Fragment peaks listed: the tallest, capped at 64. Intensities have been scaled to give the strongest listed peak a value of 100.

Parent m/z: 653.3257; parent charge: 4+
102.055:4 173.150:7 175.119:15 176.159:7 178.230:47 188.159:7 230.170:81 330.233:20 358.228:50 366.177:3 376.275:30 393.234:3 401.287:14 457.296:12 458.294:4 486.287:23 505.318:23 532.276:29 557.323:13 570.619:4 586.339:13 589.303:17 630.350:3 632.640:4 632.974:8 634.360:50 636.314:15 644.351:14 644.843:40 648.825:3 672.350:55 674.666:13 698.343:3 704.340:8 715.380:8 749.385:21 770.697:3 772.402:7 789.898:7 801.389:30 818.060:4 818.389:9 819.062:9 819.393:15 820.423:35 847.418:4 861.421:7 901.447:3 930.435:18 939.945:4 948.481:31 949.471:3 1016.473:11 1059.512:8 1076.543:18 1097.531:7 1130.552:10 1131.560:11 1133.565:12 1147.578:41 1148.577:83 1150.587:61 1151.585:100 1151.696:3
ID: (tmt)-AGVEEGEDGQRRPQAPDAQAGSR (99%)
Mass error: -0.3 ppm | Cleavages seen: 13 of 22 | From protein: L antigen family member 3 (Ctag2l1, A0A0G2K6Q0) | Organism: Rattus norvegicus | Measured neutral mass: 2609.274 Da
Ion assignments: 230.17 = cleaved tag, 358.23 = b2, 801.39 = y8, 532.28 = y15(3+), 330.23 = a2, 589.30 = y6, 175.12 = y1, 674.67 = b17(3+), 586.34 = b4, 457.30 = b3, 1016.47 = b8, 632.97 = y18(3+) iso1, 715.38 = b5, 861.42 = b14-17(2+), 772.40 = b6, 1097.53 = y11, 570.62 = y16(3+), 102.06 = immonium E, 632.64 = y18(3+), 939.95 = y18-17(2+), 770.70 = y22(3+), 648.83 = precursor-18(4+), 901.45 = b7, 698.34 = b18(3+)
Likely co-fragmented peptide: (tmt)-QQADEEK(tmt)/2 at m/z 653.36, with 376.28 = y1, 486.29 = b2, 505.32 = y2, 557.32 = b3, 634.36 = y3, 672.35 = b4, 749.39 = y4, 820.42 = y5, 930.44 = b6, 948.48 = y6

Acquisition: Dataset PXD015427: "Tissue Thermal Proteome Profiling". Sampled organism(s): Rattus norvegicus. The peptides come from proteins digested with trypsin. The instrument in this experiment was Q Exactive; ions were fragmented by HCD.